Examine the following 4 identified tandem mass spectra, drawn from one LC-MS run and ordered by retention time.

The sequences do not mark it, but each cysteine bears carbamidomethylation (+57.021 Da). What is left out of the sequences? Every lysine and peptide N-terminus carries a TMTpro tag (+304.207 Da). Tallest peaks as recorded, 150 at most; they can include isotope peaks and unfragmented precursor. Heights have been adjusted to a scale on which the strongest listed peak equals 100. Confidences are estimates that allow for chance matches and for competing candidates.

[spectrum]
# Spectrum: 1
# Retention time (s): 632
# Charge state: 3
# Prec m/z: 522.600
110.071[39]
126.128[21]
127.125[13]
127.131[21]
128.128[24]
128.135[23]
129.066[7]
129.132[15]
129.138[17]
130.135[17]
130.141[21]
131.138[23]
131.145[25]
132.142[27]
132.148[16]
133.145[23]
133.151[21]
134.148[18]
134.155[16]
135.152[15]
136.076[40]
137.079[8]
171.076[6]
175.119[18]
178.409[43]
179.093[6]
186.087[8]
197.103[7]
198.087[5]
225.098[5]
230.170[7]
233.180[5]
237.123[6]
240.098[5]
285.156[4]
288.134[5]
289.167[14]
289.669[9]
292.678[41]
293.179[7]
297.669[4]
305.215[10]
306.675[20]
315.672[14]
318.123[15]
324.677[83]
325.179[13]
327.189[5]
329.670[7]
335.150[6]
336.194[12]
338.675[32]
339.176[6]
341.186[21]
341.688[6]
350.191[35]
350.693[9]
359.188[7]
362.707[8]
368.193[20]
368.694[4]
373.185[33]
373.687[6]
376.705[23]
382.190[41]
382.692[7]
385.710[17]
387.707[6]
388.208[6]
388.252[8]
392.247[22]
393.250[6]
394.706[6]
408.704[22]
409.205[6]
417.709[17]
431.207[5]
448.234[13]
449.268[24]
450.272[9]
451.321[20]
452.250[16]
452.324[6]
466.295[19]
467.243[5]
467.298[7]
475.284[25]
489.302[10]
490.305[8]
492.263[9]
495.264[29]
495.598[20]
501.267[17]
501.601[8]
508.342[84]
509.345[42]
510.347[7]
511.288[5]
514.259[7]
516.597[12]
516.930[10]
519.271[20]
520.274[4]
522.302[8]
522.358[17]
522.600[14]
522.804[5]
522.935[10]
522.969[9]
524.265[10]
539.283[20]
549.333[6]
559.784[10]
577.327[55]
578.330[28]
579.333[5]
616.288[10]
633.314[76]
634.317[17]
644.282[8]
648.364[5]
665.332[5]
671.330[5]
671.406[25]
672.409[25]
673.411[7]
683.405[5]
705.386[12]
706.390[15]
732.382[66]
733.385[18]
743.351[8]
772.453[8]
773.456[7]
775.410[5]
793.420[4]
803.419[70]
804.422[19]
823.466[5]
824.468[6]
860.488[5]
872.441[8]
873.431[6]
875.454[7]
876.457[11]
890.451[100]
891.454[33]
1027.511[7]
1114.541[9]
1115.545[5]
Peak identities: 110.071 [imm. H]; 126.128 [reporter]; 127.125 [reporter]; 127.131 [reporter]; 128.128 [reporter]; 128.135 [reporter]; 129.132 [reporter]; 129.138 [reporter]; 130.135 [reporter]; 130.141 [reporter]; 131.138 [reporter]; 131.145 [reporter]; 132.142 [reporter]; 132.148 [reporter]; 133.145 [reporter]; 133.151 [reporter]; 134.148 [reporter]; 134.155 [reporter]; 135.152 [reporter]; 175.119 [y1]; 186.087 [internal NA]; 197.103 [internal SH-CO]; 225.098 [internal SH]; 285.156 [internal AVN]; 305.215 [whole tag]; 318.123 [y2-NH3]; 329.670 [b3-H2O++]; 335.150 [y2]; 338.675 [b3++]; 339.176 [b3++ iso1]; 373.185 [b4-H2O++]; 373.687 [b4-H2O++ iso1]; 382.190 [b4++]; 382.692 [b4++ iso1]; 408.704 [b5-H2O++]; 409.205 [b5-H2O++ iso1]; 417.709 [b5++]; 431.207 [y3-NH3]; 448.234 [y3]; 452.250 [b1]; 467.243 [b6++]; 475.284 [b2-CH4SO]; 501.267 [parent-CH4SO+++]; 501.601 [parent-CH4SO+++ iso1]; 511.288 [a2]; 514.259 [y9++]; 516.597 [parent-H2O+++]; 516.930 [parent-H2O+++ iso1]; 519.271 [y4]; 520.274 [y4 iso1]; 522.600 [parent+++]; 522.935 [parent+++ iso1]; 524.265 [b7++]; 539.283 [b2]; 559.784 [b8++]; 616.288 [y5-NH3]; 633.314 [y5]; 634.317 [y5 iso1]; 732.382 [y6]; 733.385 [y6 iso1]; 803.419 [y7]; 804.422 [y7 iso1]; 872.441 [y8-H2O]; 873.431 [y8-NH3]; 890.451 [y8]; 891.454 [y8 iso1]; 1027.511 [y9]; 1114.541 [y10]; 1115.545 [y10 iso1]
Match: M[+15.9949]SHSAVNALCR
Certainty: 99%
Also possible: n/a
Organism: Homo sapiens

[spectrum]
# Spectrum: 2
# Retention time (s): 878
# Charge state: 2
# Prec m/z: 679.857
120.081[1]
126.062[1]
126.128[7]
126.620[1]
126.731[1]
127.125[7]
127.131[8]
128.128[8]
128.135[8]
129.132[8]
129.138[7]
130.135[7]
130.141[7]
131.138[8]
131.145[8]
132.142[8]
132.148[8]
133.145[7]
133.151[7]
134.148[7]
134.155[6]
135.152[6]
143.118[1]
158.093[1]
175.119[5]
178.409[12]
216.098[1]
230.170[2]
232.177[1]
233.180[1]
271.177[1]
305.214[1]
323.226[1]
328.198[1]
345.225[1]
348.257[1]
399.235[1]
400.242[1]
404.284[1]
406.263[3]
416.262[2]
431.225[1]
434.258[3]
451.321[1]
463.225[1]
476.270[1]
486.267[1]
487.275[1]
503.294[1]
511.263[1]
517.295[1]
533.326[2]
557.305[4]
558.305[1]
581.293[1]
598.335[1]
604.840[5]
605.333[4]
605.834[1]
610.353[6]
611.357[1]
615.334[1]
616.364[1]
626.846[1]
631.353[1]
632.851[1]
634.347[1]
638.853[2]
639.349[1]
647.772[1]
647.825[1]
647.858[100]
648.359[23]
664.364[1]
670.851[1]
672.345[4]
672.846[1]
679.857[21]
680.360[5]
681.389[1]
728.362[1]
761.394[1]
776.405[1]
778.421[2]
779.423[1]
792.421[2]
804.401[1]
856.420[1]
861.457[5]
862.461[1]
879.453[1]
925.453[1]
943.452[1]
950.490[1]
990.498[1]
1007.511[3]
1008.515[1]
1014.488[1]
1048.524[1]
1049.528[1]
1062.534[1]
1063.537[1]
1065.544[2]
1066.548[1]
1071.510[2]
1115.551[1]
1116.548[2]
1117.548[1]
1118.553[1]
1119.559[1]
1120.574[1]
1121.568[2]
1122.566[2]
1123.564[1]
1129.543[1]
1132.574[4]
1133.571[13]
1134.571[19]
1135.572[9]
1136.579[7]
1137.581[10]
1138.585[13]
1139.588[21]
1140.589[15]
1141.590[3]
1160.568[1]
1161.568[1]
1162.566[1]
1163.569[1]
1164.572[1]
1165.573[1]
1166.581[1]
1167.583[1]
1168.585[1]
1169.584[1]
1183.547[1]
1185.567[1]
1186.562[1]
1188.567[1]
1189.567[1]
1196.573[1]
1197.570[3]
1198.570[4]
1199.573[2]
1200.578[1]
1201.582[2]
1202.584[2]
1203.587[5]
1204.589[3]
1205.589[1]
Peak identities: 120.081 [imm. F]; 126.128 [reporter]; 127.125 [reporter]; 127.131 [reporter]; 128.128 [reporter]; 128.135 [reporter]; 129.132 [reporter]; 129.138 [reporter]; 130.135 [reporter]; 130.141 [reporter]; 131.138 [reporter]; 131.145 [reporter]; 132.142 [reporter]; 132.148 [reporter]; 133.145 [reporter]; 133.151 [reporter]; 134.148 [reporter]; 134.155 [reporter]; 135.152 [reporter]; 158.093 [y1-NH3]; 175.119 [y1]; 271.177 [y2-NH3]; 305.214 [whole tag]; 328.198 [y3-NH3]; 345.225 [y3]; 399.235 [y4-NH3]; 406.263 [a1]; 416.262 [y4]; 434.258 [b1]; 486.267 [y5-NH3]; 503.294 [y5]; 517.295 [b2-CH4SO]; 581.293 [b2]; 631.353 [y6]; 647.858 [parent-CH4SO++]; 648.359 [parent-CH4SO++ iso1]; 664.364 [b3-CH4SO]; 670.851 [parent-H2O++]; 679.857 [parent++]; 680.360 [parent++ iso1]; 728.362 [b3]; 761.394 [y7-NH3]; 778.421 [y7]; 779.423 [y7 iso1]; 792.421 [b4-CH4SO]; 856.420 [b4]; 861.457 [y8-CH4SO]; 862.461 [y8-CH4SO iso1]; 879.453 [b5-CH4SO]; 925.453 [y8]; 943.452 [b5]; 950.490 [b6-CH4SO]; 1007.511 [b7-CH4SO]; 1008.515 [b7-CH4SO iso1]; 1014.488 [b6]; 1071.510 [b7]; 1166.581 [b8-H2O]; 1167.583 [b8-H2O iso1]; 1168.585 [b8-H2O iso2]; 1169.584 [b8-H2O iso3]
Match: EM[+15.9949]FQSAGIR
Certainty: 90%
Also possible: n/a
Organism: Homo sapiens

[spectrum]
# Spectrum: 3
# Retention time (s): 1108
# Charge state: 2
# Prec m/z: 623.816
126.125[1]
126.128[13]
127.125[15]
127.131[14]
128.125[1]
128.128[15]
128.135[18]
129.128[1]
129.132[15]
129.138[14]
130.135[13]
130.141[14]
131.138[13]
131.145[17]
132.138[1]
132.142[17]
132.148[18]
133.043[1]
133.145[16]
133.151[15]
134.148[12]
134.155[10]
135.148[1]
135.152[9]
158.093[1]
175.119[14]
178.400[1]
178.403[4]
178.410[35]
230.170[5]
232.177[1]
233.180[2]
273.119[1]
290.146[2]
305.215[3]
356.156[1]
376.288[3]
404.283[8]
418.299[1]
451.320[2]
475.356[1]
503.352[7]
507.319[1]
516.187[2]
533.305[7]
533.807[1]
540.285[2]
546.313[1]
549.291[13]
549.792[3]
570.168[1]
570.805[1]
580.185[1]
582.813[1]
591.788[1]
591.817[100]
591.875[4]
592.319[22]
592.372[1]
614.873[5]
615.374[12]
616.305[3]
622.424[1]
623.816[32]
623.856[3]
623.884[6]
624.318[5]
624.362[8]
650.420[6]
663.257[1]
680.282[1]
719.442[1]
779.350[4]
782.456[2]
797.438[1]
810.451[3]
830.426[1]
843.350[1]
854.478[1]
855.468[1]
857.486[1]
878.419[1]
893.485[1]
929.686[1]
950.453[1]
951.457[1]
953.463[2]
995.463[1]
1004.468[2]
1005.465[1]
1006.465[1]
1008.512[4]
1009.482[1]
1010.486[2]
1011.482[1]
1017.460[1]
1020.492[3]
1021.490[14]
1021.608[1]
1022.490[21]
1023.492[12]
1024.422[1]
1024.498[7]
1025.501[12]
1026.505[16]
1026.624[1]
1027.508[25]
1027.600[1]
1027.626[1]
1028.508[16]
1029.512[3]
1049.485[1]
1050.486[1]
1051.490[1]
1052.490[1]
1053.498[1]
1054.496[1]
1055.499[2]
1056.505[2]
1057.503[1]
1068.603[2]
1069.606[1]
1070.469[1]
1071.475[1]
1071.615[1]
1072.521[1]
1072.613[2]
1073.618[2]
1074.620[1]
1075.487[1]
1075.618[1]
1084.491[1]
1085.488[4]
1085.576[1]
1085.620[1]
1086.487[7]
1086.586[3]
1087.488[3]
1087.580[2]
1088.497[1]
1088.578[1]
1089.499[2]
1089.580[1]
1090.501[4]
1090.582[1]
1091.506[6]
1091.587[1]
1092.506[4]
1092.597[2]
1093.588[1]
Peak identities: 126.125 [reporter]; 126.128 [reporter]; 127.125 [reporter]; 127.131 [reporter]; 128.125 [reporter]; 128.128 [reporter]; 128.135 [reporter]; 129.128 [reporter]; 129.132 [reporter]; 129.138 [reporter]; 130.135 [reporter]; 130.141 [reporter]; 131.138 [reporter]; 131.145 [reporter]; 132.138 [reporter]; 132.142 [reporter]; 132.148 [reporter]; 133.043 [imm. C(cam)]; 133.145 [reporter]; 133.151 [reporter]; 134.148 [reporter]; 134.155 [reporter]; 135.148 [reporter]; 135.152 [reporter]; 158.093 [y1-NH3]; 175.119 [y1]; 273.119 [y2-NH3]; 290.146 [y2]; 305.215 [whole tag]; 376.288 [a1]; 404.283 [b1]; 475.356 [a2]; 503.352 [b2]; 580.185 [y4-NH3]; 591.817 [parent-CH4SO++]; 592.319 [parent-CH4SO++ iso1]; 623.816 [parent++]; 624.318 [parent++ iso1]; 650.420 [b3]; 680.282 [y5-CH4SO]; 779.350 [y6-CH4SO]; 782.456 [a4]; 810.451 [b4]; 843.350 [y6]; 893.485 [b5-CH4SO]; 1008.512 [b6-CH4SO]; 1072.521 [b6]
Match: VVFCM[+15.9949]DR
Certainty: 90%
Also possible: n/a
Organism: Homo sapiens

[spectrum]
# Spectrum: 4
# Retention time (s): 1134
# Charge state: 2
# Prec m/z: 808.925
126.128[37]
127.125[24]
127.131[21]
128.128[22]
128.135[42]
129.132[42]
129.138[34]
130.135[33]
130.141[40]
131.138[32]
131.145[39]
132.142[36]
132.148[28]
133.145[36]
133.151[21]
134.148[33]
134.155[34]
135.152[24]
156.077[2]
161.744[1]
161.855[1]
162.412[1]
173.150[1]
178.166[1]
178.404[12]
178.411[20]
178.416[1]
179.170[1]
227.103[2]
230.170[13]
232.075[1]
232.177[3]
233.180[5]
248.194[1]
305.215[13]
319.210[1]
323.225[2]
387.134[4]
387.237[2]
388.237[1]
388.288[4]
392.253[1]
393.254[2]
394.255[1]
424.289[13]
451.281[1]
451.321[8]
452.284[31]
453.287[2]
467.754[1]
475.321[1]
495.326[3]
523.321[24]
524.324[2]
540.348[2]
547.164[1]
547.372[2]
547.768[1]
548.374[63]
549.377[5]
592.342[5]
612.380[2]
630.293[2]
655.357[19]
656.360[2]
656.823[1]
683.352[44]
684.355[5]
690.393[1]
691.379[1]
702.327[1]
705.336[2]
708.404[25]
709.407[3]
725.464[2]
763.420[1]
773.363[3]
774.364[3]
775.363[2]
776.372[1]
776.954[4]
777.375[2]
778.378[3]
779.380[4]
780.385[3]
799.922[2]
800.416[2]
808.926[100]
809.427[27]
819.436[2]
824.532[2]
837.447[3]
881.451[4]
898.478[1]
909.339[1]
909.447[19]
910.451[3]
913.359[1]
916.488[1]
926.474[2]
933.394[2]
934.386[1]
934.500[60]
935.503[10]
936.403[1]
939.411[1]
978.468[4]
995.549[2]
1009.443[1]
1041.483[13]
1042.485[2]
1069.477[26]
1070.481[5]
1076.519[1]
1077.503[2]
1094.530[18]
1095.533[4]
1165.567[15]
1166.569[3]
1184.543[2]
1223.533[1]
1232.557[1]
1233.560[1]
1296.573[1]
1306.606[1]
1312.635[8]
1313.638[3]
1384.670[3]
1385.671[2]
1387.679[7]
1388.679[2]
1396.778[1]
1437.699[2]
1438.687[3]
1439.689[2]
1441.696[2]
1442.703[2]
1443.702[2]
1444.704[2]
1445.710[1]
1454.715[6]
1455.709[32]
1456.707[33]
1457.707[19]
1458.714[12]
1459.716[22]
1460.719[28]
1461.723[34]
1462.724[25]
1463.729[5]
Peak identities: 126.128 [reporter]; 127.125 [reporter]; 127.131 [reporter]; 128.128 [reporter]; 128.135 [reporter]; 129.132 [reporter]; 129.138 [reporter]; 130.135 [reporter]; 130.141 [reporter]; 131.138 [reporter]; 131.145 [reporter]; 132.142 [reporter]; 132.148 [reporter]; 133.145 [reporter]; 133.151 [reporter]; 134.148 [reporter]; 134.155 [reporter]; 135.152 [reporter]; 227.103 [internal PE]; 232.075 [internal AC]; 305.215 [whole tag]; 387.134 [internal CPE]; 424.289 [a1]; 451.321 [y1]; 452.284 [b1]; 453.287 [b1 iso1]; 467.754 [y5++]; 495.326 [a2]; 523.321 [b2]; 524.324 [b2 iso1]; 547.164 [internal CPEC]; 547.768 [y6++]; 548.374 [y2]; 549.377 [y2 iso1]; 655.357 [a3]; 656.360 [a3 iso1]; 683.352 [b3]; 684.355 [b3 iso1]; 690.393 [y3-H2O]; 691.379 [y3-NH3]; 708.404 [y3]; 709.407 [y3 iso1]; 799.922 [parent-H2O++]; 800.416 [parent-H2O++ iso1]; 808.926 [parent++]; 809.427 [parent++ iso1]; 819.436 [y4-H2O]; 837.447 [y4]; 881.451 [a5]; 909.447 [b5]; 910.451 [b5 iso1]; 916.488 [y5-H2O]; 934.500 [y5]; 935.503 [y5 iso1]; 1041.483 [a6]; 1042.485 [a6 iso1]; 1069.477 [b6]; 1070.481 [b6 iso1]; 1076.519 [y6-H2O]; 1077.503 [y6-NH3]; 1094.530 [y6]; 1095.533 [y6 iso1]; 1165.567 [y7]; 1166.569 [y7 iso1]
Match: FACPECPK
Certainty: 99%
Also possible: n/a
Organism: Homo sapiens

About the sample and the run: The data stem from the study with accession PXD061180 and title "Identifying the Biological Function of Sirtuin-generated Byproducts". Species sampled: Homo sapiens. The sample: strain: HCT116; material: cell lysate; extract: soluble fraction after 48-58 °C heat gradient; multiplexed treatments: water control, O-acetyl-ADP-ribose, ADP-ribose, nicotinamide, NAD, AMP (1 mM each). The proteins had been digested by trypsin. Mass spectrometer Orbitrap Fusion Lumos, fragmentation HCD.